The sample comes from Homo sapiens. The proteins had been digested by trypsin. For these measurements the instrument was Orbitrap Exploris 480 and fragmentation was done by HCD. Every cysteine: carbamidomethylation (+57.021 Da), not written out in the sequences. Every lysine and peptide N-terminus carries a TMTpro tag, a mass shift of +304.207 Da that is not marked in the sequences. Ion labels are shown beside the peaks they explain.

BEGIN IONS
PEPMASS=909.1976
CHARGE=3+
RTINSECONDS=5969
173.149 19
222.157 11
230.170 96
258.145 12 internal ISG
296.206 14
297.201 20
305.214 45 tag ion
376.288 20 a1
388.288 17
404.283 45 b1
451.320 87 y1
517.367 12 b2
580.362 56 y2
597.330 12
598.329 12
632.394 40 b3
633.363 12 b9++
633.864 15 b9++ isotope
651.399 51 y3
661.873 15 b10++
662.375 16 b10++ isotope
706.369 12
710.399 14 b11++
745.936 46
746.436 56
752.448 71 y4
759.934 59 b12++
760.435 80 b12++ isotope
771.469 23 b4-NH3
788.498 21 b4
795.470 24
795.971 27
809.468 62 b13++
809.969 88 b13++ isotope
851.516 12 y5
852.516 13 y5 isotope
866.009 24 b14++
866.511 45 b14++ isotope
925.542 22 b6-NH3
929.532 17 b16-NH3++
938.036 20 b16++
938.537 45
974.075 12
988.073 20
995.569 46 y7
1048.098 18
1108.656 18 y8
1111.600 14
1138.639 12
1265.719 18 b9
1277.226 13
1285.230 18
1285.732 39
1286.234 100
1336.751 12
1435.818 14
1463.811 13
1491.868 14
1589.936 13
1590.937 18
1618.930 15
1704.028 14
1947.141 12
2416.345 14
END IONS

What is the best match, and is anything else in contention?
VLDRPGPPEGPVVISGVTAEK
Confidence in the match: secure, 99%

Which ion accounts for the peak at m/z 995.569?
Ion y7 is the peak at m/z 995.569: the last 7 residues (SGVTAEK), charge 1+.

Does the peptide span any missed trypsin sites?
There are none.

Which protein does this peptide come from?
Titin (TTN, Q8WZ42), residues 23560 to 23580.